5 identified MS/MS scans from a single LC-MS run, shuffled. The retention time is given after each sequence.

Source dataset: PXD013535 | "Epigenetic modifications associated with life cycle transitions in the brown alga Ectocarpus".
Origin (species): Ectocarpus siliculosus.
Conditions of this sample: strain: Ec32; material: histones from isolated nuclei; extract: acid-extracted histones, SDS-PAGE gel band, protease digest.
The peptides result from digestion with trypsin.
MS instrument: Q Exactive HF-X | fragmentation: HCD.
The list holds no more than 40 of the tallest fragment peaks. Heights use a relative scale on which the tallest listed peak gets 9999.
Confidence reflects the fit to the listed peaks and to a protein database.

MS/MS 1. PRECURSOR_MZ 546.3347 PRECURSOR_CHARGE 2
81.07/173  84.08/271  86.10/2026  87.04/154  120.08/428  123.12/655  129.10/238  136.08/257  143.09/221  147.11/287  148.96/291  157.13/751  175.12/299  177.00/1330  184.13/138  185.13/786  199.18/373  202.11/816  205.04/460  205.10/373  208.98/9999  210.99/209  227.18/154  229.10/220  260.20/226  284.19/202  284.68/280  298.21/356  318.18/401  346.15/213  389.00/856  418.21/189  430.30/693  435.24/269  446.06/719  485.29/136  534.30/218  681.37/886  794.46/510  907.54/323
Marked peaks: 175.12 y1+, 435.24 y3+, 534.30 y4+, 681.37 y5+, 794.46 y6+, 907.54 y7+, 185.13 b2+, 298.21 b3+, 418.21 y3-NH3+, 157.13 a2+, 86.10 immonium L/I, 120.08 immonium F, 136.08 immonium Y
What it could be:
* AIIIFVPYR (confidence 99%)
Eluted at 77.1 min

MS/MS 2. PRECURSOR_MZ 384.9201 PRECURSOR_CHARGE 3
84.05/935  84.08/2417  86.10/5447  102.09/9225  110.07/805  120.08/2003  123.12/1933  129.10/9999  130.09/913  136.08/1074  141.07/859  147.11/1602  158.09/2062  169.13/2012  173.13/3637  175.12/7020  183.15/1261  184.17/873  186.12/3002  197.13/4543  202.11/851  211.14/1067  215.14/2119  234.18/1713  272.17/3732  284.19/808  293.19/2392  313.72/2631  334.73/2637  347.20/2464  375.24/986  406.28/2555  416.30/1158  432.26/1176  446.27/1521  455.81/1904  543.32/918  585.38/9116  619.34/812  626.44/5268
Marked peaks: 175.12 y1+, 416.30 y3+, 626.44 y5+, 313.72 y5++, 406.28 y7++, 455.81 y8++, 158.09 y1-NH3+, 215.14 a2+, 84.05 immonium E-H2O, 84.08 immonium K-NH3, 86.10 immonium L/I
What it could be:
* ELVGKPLLKR (confidence 99%)
Eluted at 29.8 min

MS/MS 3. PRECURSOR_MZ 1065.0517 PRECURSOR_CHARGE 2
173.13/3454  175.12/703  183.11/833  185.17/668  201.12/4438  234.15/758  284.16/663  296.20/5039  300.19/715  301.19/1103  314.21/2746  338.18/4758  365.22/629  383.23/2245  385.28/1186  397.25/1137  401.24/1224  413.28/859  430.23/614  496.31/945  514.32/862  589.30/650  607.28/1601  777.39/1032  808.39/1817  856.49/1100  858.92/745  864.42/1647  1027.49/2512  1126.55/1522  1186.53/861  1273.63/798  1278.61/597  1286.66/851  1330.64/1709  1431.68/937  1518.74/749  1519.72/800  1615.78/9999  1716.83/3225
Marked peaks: 175.12 y1+, 338.18 y2+, 607.28 y5+, 777.39 y7+, 864.42 y8+, 1027.49 y9+, 1126.55 y10+, 1273.63 y11+, 1330.64 y12+, 1431.68 y13+, 1615.78 y15+, 808.39 y15++, 1716.83 y16+, 858.92 y16++, 201.12 b2+, 314.21 b3+, 413.28 b4+, 514.32 b5+, 183.11 b2-H2O+, 296.20 b3-H2O+, 496.31 b5-H2O+, 173.13 a2+, 385.28 a4+, 300.19 internal-SLV, 401.24 internal-SLVT, 589.30 internal-PSTGFV
What it could be:
* ISLVTPSTGFVYSGLGPDYR (confidence 99%)
Eluted at 84.0 min

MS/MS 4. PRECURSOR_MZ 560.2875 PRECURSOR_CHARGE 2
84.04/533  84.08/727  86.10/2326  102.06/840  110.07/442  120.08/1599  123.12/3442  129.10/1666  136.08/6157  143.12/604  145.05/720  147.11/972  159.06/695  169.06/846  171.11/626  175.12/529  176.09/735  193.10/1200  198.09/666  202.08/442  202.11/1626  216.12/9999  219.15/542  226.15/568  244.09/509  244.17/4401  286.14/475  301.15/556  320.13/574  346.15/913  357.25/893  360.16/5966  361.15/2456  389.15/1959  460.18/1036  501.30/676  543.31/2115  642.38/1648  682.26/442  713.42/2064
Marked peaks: 147.11 y1+, 244.17 y2+, 357.25 y3+, 543.31 y5+, 642.38 y6+, 713.42 y7+, 244.09 b3+, 129.10 y1-H2O+, 226.15 y2-H2O+, 169.06 b2-H2O+, 389.15 b4-H2O+, 460.18 b5-H2O+, 102.06 a1+, 286.14 internal-VAD, 84.04 immonium E-H2O, 84.08 immonium K-NH3, 86.10 immonium L/I, 136.08 immonium Y
What it could be:
* EGGYAVADLPK (confidence 99%)
Eluted at 47.9 min

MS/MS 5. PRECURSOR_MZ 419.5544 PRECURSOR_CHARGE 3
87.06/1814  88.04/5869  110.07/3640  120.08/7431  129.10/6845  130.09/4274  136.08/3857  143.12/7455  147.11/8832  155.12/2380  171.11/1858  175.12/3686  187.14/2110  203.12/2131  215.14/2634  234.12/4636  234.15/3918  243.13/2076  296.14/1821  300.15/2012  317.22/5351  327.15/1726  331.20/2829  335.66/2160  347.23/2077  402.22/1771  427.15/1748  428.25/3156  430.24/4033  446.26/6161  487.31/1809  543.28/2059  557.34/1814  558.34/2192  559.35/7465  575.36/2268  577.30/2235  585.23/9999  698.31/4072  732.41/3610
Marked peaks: 147.11 y1+, 317.22 y3+, 446.26 y4+, 559.35 y5+, 296.14 b3+, 585.23 b6+, 698.31 b7+, 129.10 y1-H2O+, 130.09 y1-NH3+, 428.25 y4-H2O+, 300.15 internal-LEG, 427.15 internal-HSSD, 88.04 immonium D, 110.07 immonium H
What it could be:
* ASHSSDILEGIK (confidence 99%)
Eluted at 38.6 min